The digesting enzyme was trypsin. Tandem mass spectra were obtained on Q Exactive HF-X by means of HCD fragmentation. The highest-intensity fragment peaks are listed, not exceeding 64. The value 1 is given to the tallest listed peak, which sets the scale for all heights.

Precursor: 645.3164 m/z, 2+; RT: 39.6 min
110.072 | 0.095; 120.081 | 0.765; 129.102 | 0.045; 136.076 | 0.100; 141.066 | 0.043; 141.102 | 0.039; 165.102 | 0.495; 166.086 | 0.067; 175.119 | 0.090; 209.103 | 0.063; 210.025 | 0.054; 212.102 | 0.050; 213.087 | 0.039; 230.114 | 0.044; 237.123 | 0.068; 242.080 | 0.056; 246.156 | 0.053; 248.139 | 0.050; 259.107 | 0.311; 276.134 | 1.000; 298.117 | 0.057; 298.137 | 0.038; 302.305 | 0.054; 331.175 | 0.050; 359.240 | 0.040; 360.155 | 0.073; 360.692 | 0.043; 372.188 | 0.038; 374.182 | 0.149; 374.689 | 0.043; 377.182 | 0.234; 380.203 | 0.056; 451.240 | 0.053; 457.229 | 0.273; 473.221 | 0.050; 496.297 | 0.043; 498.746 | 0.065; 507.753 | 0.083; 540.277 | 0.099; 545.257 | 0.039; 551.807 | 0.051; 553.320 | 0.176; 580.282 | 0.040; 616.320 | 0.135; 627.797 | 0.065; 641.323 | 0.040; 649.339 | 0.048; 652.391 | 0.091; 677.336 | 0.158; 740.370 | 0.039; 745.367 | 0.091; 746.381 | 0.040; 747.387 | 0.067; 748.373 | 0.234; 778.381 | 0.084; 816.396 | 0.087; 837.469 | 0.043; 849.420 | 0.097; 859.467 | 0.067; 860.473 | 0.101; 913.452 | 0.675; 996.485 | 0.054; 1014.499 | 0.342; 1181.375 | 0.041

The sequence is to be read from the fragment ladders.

The precursor appears at m/z 645.3164 with charge 2+; its neutral mass is 1288.618 Da.

Reading from the C-terminal end, the y series starts at water plus a proton (19.018):
y1 166.086: +147.068 = F
y2 237.123: +71.037 = A
y3 374.182: +137.059 = H
y ion 616.320: +242.138 = perhaps E + L/I, or K + N (order unknown)
y ion 745.367: +129.047 = E
y ion 816.396: +71.029 = A
y ion 913.452: +97.056 = P
y ion 1014.499: +101.047 = T
From the last y ion to the intact peptide (MH+): 275.13 = perhaps F + Q, or K + M(+15.99) (order unknown)

In the b series, reading runs from the N-terminus and begins at a proton (1.007):
b2 276.134: +275.127 = perhaps F + Q, or K + M(+15.99) (order unknown)
b3 377.182: +101.048 = T

Result: [275.127]TPAE[242.138]HAF, incomplete where a mass is shown.

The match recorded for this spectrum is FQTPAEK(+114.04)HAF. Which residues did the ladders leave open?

The gap of 275.127 is FQ, calculated 275.127.
The gap of 242.138 is K(+114.04), calculated 242.138.
Its calculated mass is 1288.620 Da, and the precursor gives 1288.618.

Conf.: firm, 99%
Peak annotations: imm H 110.072 | imm F 120.081 | y1 166.086 | internal HA 209.103 | internal QT-H2O 212.102 | internal QT 230.114 | y2 237.123 | a2 248.139 | b2-NH3 259.107 | b2 276.134 | internal PAE 298.137 | b3-NH3 360.155 | internal EK(+114.04) 372.188 | y3 374.182 | b3 377.182 | internal K(+114.04)H 380.203 | internal K(+114.04)HA 451.240 | y7++ 457.229 | y8-H2O++ 498.746 | y8++ 507.753 | internal PAEK(+114.04) 540.277 | internal AEK(+114.04)H 580.282 | y4 616.320 | internal PAEK(+114.04)H 677.336 | y5 745.367 | internal PAEK(+114.04)HA 748.373 | y6 816.396 | y7 913.452 | y8-H2O 996.485 | y8 1014.499